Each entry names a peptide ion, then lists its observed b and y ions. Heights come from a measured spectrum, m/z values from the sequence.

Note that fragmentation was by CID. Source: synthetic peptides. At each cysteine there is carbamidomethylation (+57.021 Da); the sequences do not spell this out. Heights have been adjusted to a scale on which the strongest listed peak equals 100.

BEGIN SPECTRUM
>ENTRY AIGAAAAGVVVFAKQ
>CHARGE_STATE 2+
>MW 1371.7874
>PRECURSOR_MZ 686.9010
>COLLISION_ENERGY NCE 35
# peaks
{242.150, 2} "b3+"
{275.171, 19} "y2+"
{313.187, 6} "b4+"
{346.208, 13} "y3+"
{384.224, 11} "b5+"
{424.255, 1} "y8++"
{455.261, 21} "b6+"
{493.277, 46} "y4+"
{495.293, 1} "y10++"
{526.298, 44} "b7+"
{530.811, 1} "y11++"
{566.330, 2} "y12++"
{583.320, 13} "b8+"
{592.345, 41} "y5+"
{594.840, 2} "y13++"
{613.866, 81} "b14++"
{651.382, 3} "y14++"
{691.414, 4} "y6+"
{781.457, 60} "b10+"
{790.482, 12} "y7+"
{847.504, 55} "y8+"
{880.525, 68} "b11+"
{918.541, 28} "y9+"
{989.578, 21} "y10+"
{1027.594, 38} "b12+"
{1060.615, 14} "y11+"
{1098.631, 100} "b13+"
{1131.652, 3} "y12+"
{1188.674, 10} "y13+"
{1226.726, 65} "b14+"
END SPECTRUM

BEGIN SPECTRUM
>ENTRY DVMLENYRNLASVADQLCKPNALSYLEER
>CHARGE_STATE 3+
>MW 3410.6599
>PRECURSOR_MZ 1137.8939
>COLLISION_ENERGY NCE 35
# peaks
{346.143, 1} "b3+"
{433.204, 1} "y3+"
{459.227, 1} "b4+"
{546.288, 2} "y4+"
{568.264, 2} "b9++"
{588.270, 3} "b5+"
{596.304, 4} "y10++"
{624.806, 1} "b10++"
{660.324, 7} "b11++"
{702.313, 1} "b6+"
{703.840, 2} "b12++"
{709.352, 7} "y5+"
{740.367, 6} "y12++"
{753.375, 1} "b13++"
{796.384, 16} "y6+"
{846.406, 3} "b15++"
{860.938, 9} "y14++"
{865.376, 3} "b7+"
{909.468, 14} "y7+"
{910.436, 9} "b16++"
{918.451, 5} "y15++"
{953.970, 4} "y16++"
{966.978, 9} "b17++"
{980.505, 12} "y8+"
{1003.504, 6} "y17++"
{1021.477, 7} "b8+"
{1047.020, 11} "y18++"
{1082.539, 6} "y19++"
{1094.548, 15} "y9+"
{1111.041, 10} "b19++"
{1159.567, 6} "b20++"
{1191.600, 100} "y10+"
{1196.102, 3} "y21++"
{1216.589, 6} "b21++"
{1248.604, 10} "b10+"
{1252.107, 3} "b22++"
{1274.153, 2} "y22++"
{1308.649, 6} "b23++"
{1319.695, 32} "y11+"
{1352.165, 2} "b24++"
{1355.684, 3} "y23++"
{1406.673, 8} "b12+"
{1412.706, 3} "y24++"
{1433.697, 2} "b25++"
{1477.227, 8} "y25++"
{1479.726, 23} "y12+"
{1505.742, 16} "b13+"
{1554.760, 8} "b27++"
{1576.779, 11} "b14+"
{1592.810, 5} "y13+"
{1599.290, 1} "y27++"
{1691.806, 20} "b15+"
{1720.869, 3} "y14+"
{1819.864, 6} "b16+"
{1835.896, 2} "y15+"
{1906.933, 2} "y16+"
{1932.948, 7} "b17+"
END SPECTRUM

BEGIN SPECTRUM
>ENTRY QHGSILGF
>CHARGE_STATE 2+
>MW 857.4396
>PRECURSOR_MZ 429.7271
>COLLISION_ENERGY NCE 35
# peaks
{166.086, 48} "y1+"
{205.593, 3} "b4++"
{223.108, 83} "y2+"
{266.125, 2} "b2+"
{318.677, 2} "b6++"
{336.192, 25} "y3+"
{347.188, 9} "b7++"
{365.698, 2} "y7++"
{410.178, 4} "b4+"
{449.276, 2} "y4+"
{523.262, 27} "b5+"
{593.329, 2} "y6+"
{636.346, 100} "b6+"
{693.368, 52} "b7+"
END SPECTRUM

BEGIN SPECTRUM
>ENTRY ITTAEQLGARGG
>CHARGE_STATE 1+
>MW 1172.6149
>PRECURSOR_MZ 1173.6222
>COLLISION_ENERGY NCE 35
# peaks
{417.220, 3} "y5+"
{516.266, 3} "b5+"
{530.305, 7} "y6+"
{644.325, 11} "b6+"
{658.363, 100} "y7+"
{757.409, 11} "b7+"
{787.406, 7} "y8+"
{814.430, 2} "b8+"
{858.443, 12} "y9+"
{885.468, 6} "b9+"
{959.490, 16} "y10+"
{1041.569, 92} "b10+"
{1060.538, 6} "y11+"
{1098.590, 17} "b11+"
END SPECTRUM

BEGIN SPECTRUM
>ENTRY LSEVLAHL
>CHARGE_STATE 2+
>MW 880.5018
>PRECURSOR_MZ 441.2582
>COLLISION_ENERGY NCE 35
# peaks
{132.102, 2} "y1+"
{201.123, 42} "b2+"
{227.145, 2} "y4++"
{269.161, 12} "y2+"
{330.166, 12} "b3+"
{340.198, 34} "y3+"
{341.200, 28} "y6++"
{375.711, 25} "b7++"
{384.716, 11} "y7++"
{429.234, 23} "b4+"
{453.282, 47} "y4+"
{542.318, 14} "b5+"
{552.350, 46} "y5+"
{613.356, 4} "b6+"
{681.393, 100} "y6+"
{750.414, 17} "b7+"
{768.425, 31} "y7+"
END SPECTRUM

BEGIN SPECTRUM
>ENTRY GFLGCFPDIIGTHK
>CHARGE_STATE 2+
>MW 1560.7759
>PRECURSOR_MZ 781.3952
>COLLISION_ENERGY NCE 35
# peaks
{284.172, 2} "y2+"
{318.181, 3} "b3+"
{375.203, 3} "b4+"
{385.219, 2} "y3+"
{392.222, 2} "y7++"
{440.748, 1} "y8++"
{442.241, 15} "y4+"
{514.282, 3} "y9++"
{535.233, 8} "b5+"
{555.325, 14} "y5+"
{594.298, 8} "y10++"
{622.808, 33} "y11++"
{668.409, 13} "y6+"
{679.350, 43} "y12++"
{682.302, 18} "b6+"
{708.342, 2} "b13++"
{752.884, 4} "y13++"
{880.489, 100} "y8+"
{894.381, 5} "b8+"
{1007.466, 6} "b9+"
{1027.557, 45} "y9+"
{1120.550, 10} "b10+"
{1177.571, 1} "b11+"
{1187.588, 12} "y10+"
{1244.609, 23} "y11+"
{1278.619, 2} "b12+"
{1357.693, 2} "y12+"
{1415.678, 3} "b13+"
END SPECTRUM

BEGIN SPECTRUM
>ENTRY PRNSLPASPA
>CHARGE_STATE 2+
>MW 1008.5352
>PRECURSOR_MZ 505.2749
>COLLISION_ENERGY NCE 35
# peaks
{187.108, 66} "y2+"
{274.140, 17} "y3+"
{368.204, 1} "b3+"
{412.225, 12} "b8++"
{442.230, 77} "y5+"
{455.236, 1} "b4+"
{460.751, 20} "b9++"
{568.320, 88} "b5+"
{665.373, 2} "b6+"
{736.410, 23} "b7+"
{823.442, 100} "b8+"
END SPECTRUM

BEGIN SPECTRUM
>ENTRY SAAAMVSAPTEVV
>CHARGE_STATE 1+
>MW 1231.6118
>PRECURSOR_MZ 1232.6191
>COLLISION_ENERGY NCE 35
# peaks
{432.191, 3} "b5+"
{531.260, 7} "b6+"
{544.298, 74} "y5+"
{615.335, 24} "y6+"
{618.292, 4} "b7+"
{689.329, 51} "b8+"
{702.367, 33} "y7+"
{801.435, 9} "y8+"
{887.429, 9} "b10+"
{932.476, 9} "y9+"
{1003.513, 3} "y10+"
{1016.472, 39} "b11+"
{1115.540, 100} "b12+"
{1145.587, 2} "y12+"
END SPECTRUM

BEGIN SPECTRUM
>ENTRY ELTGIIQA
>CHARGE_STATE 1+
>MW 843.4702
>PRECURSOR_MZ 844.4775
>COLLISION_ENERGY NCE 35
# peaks
{331.198, 20} "y3+"
{344.182, 1} "b3+"
{401.203, 7} "b4+"
{444.282, 1} "y4+"
{501.303, 5} "y5+"
{514.287, 61} "b5+"
{602.351, 33} "y6+"
{627.371, 96} "b6+"
{715.435, 1} "y7+"
{755.430, 100} "b7+"
END SPECTRUM

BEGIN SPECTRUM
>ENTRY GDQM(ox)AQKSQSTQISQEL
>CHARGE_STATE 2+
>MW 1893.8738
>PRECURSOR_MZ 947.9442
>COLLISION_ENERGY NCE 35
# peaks
{389.203, 5} "y3+"
{431.690, 1} "b8++"
{448.150, 3} "b4+"
{476.235, 22} "y4+"
{519.187, 6} "b5+"
{589.319, 14} "y5+"
{647.245, 18} "b6+"
{653.788, 4} "b12++"
{688.854, 2} "y12++"
{710.330, 13} "b13++"
{717.378, 19} "y6+"
{753.846, 6} "b14++"
{775.340, 14} "b7+"
{797.891, 5} "y14++"
{817.876, 17} "b15++"
{818.425, 25} "y7+"
{862.372, 27} "b8+"
{882.397, 83} "b16++"
{905.457, 20} "y8+"
{990.431, 41} "b9+"
{1033.516, 10} "y9+"
{1077.463, 21} "b10+"
{1120.548, 21} "y10+"
{1178.511, 28} "b11+"
{1248.643, 22} "y11+"
{1306.569, 35} "b12+"
{1376.702, 8} "y12+"
{1419.653, 100} "b13+"
{1447.739, 8} "y13+"
{1506.685, 17} "b14+"
END SPECTRUM

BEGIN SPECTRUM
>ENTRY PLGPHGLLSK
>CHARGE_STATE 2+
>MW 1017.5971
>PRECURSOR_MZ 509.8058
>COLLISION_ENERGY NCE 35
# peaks
{147.113, 2} "y1+"
{211.144, 17} "b2+"
{234.145, 12} "y2+"
{259.171, 3} "y5++"
{268.166, 10} "b3+"
{327.700, 14} "y6++"
{336.695, 2} "b7++"
{347.229, 8} "y3+"
{376.227, 3} "y7++"
{393.237, 2} "b8++"
{404.737, 32} "y8++"
{436.753, 2} "b9++"
{460.313, 3} "y4+"
{461.279, 44} "y9++"
{502.277, 23} "b5+"
{517.334, 14} "y5+"
{559.299, 3} "b6+"
{654.393, 8} "y6+"
{672.383, 10} "b7+"
{751.446, 21} "y7+"
{785.467, 21} "b8+"
{808.468, 100} "y8+"
{872.499, 14} "b9+"
{921.552, 10} "y9+"
END SPECTRUM

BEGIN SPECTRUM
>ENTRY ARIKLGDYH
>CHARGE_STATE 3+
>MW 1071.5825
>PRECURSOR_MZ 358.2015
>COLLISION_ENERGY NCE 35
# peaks
{156.077, 27} "y1+"
{171.118, 4} "b3++"
{228.146, 23} "b2+"
{235.166, 7} "b4++"
{246.098, 2} "y4++"
{291.708, 83} "b5++"
{302.640, 50} "y5++"
{319.140, 80} "y2+"
{320.219, 16} "b6++"
{341.230, 23} "b3+"
{377.732, 64} "b7++"
{423.229, 7} "y7++"
{434.167, 11} "y3+"
{459.264, 22} "b8++"
{469.325, 100} "b4+"
{491.188, 96} "y4+"
{501.280, 2} "y8++"
{582.409, 1} "b5+"
{604.273, 17} "y5+"
{639.430, 1} "b6+"
END SPECTRUM

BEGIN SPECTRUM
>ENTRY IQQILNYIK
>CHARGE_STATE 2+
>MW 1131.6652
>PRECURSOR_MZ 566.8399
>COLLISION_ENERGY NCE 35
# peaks
{242.150, 29} "b2+"
{260.197, 3} "y2+"
{370.208, 13} "b3+"
{423.260, 6} "y3+"
{446.269, 1} "y7++"
{483.293, 10} "b4+"
{510.298, 11} "y8++"
{537.303, 16} "y4+"
{596.377, 6} "b5+"
{650.387, 23} "y5+"
{710.420, 3} "b6+"
{763.471, 26} "y6+"
{873.483, 4} "b7+"
{891.530, 100} "y7+"
{986.567, 6} "b8+"
{1019.588, 1} "y8+"
END SPECTRUM

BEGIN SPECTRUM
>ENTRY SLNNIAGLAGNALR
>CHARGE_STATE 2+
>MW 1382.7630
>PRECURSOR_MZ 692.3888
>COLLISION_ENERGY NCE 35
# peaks
{288.203, 4} "y2+"
{315.166, 1} "b3+"
{359.240, 4} "y3+"
{429.209, 5} "b4+"
{473.283, 8} "y4+"
{530.305, 54} "y5+"
{542.293, 37} "b5+"
{592.331, 12} "y12++"
{601.342, 47} "y6+"
{613.330, 14} "b6+"
{670.352, 5} "b7+"
{714.426, 8} "y7+"
{771.447, 52} "y8+"
{783.436, 13} "b8+"
{842.484, 100} "y9+"
{854.473, 16} "b9+"
{911.495, 4} "b10+"
{955.568, 8} "y10+"
{1025.537, 3} "b11+"
{1069.611, 5} "y11+"
{1096.575, 4} "b12+"
{1183.654, 2} "y12+"
{1209.659, 6} "b13+"
END SPECTRUM